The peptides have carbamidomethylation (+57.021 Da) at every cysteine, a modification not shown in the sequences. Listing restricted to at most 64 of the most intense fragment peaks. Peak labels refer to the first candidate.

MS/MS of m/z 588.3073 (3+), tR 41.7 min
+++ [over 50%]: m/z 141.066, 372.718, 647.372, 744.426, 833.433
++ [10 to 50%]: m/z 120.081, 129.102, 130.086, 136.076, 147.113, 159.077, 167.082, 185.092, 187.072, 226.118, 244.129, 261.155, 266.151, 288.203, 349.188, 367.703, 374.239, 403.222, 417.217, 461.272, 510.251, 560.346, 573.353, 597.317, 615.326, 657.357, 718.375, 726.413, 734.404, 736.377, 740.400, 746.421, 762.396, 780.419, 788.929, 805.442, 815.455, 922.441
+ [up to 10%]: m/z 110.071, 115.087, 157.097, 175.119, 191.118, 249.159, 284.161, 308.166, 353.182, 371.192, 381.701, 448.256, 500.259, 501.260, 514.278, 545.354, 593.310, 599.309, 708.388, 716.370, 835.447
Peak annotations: y1 +K 147.113, y2 +N 261.155, y3 +L 374.239, y4 +S 461.272, y5 +V 560.346, y6 +S 647.372, y7 +P 744.426, y7++ 372.718, y8 +A 815.455, y13++ 740.400, y14++ +P 788.929, b2 +AD 187.072, b9++ 510.251, y1-H2O 129.102, y1-NH3 130.086, y2-NH3 244.129, y7-H2O 726.413, y14-NH3++ 780.419, a2 159.077, int. PS-CO 157.097, int. PS-H2O 167.082, int. PS 185.092, int. PSV-H2O 266.151, int. PSV 284.161, int. PSVS 371.192, int. PPRY 514.278, int. PPRYT 615.326, int. PRYTFA 736.377, int. PPRYTF 762.396, imm F 120.081, imm Y 136.076
Candidate: ADPPRYTFAPSVSLNK
Probability correct: 0.99
Chemical formula: C80H123N21O24
Mass error: -2.8 ppm
Bond coverage: 10 of 15
Protein: PDZ and LIM domain protein 7 (PDLIM7, Q9NR12)
Position in protein: 99-114
Protein's organism: Homo sapiens
Measured neutral mass: 1761.900 Da

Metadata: Sample species: Homo sapiens. The technique used to fragment the peptides was HCD.